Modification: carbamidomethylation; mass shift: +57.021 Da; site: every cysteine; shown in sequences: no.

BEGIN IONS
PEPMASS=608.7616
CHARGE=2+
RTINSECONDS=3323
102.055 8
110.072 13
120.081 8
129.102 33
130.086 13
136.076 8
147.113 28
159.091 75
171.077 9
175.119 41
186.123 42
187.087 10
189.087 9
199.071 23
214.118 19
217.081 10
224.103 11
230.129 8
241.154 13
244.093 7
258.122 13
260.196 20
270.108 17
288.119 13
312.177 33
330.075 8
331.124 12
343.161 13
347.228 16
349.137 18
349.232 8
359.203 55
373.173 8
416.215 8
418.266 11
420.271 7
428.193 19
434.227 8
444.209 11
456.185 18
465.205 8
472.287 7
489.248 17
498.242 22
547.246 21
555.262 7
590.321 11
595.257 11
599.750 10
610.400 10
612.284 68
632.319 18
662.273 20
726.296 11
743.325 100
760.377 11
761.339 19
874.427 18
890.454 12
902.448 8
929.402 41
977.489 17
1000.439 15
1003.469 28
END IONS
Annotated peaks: 175.119 = y1, 312.177 = y2, 498.242 = y4, 612.284 = y5, 743.325 = y6, 929.402 = y7, 465.205 = y7 2+, 1000.439 = y8, 217.081 = b2, 288.119 = b3, 595.257 = y5-NH3, 726.296 = y6-NH3, 199.071 = b2-H2O, 270.108 = b3-H2O, 456.185 = b4-H2O, 102.055 = a1, 189.087 = a2, 599.750 = prec-H2O 2+, 230.129 = AW-CO internal, 258.122 = AW internal, 110.072 = imm(H), 159.091 = imm(W)
Best hit: ESAWMNGEHR
Probability correct: 99%
PTMs: none
Calculated mass: 1215.5091 Da
Error: -0.4 ppm
Explained intensity: 47%
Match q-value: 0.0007
Taxon: Mus musculus
Observed mass: 1215.509 Da
Specificity: one end was not made by the enzyme
Residues whose order the peaks leave open: E1-S2, G7-E8

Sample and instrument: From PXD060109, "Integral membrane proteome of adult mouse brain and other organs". The sample is from Mus musculus. Conditions of this sample: genotype: wild type; material: kidney; extract: integral membrane fraction (carbonate-extracted); time: adult. Digested with trypsin.